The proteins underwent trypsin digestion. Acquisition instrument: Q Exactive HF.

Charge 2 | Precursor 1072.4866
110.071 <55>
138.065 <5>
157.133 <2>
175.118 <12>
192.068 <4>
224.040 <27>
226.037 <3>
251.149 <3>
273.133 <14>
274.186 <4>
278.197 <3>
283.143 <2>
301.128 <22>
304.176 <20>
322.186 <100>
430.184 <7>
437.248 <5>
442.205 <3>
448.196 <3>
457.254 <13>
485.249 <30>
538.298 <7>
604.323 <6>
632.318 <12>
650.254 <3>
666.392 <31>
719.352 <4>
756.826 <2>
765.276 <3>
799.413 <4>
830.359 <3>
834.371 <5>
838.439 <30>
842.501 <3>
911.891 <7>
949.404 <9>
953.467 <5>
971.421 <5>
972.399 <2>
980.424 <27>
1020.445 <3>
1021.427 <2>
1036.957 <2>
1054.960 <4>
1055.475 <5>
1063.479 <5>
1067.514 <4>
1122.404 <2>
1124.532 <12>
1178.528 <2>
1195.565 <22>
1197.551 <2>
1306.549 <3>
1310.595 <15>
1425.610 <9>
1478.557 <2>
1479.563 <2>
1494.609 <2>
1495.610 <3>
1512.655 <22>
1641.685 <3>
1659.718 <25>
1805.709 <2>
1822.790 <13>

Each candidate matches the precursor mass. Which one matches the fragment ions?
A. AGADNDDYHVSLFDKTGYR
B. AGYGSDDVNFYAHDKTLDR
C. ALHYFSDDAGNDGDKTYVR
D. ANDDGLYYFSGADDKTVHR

ALHYFSDDAGNDGDKTYVR, choice C. b and y ions matched to peaks: 2 for A, 2 for B, 29 for C and 2 for D.

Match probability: 0.99
Annotation:
322.186,b3
110.071,imm. H
666.392,y5
485.249,b4
838.439,y7
980.424,y17++
1659.718,y15
1195.565,y11
1512.655,y14
301.128,internal HY
304.176,b3-H2O
1310.595,y12
273.133,internal HY-CO
457.254,a4
1822.790,y16
632.318,b5
175.118,y1
1124.532,y10
949.404,b8
1425.610,y13
911.891,y16++
538.298,y4
604.323,a5
971.421,y17-H2O++
1063.479,precursor-H2O++
953.467,y8
834.371,b7
437.248,y3
719.352,b6
1067.514,y9
274.186,y2
448.196,internal HYF
1306.549,b12
251.149,internal LH
1020.445,b9
1495.610,y14-NH3
1641.685,y15-H2O
830.359,y15++
1479.563,b14 isotope
1478.557,b14
756.826,y14++
157.133,a2
1178.528,y11-NH3
1036.957,y18++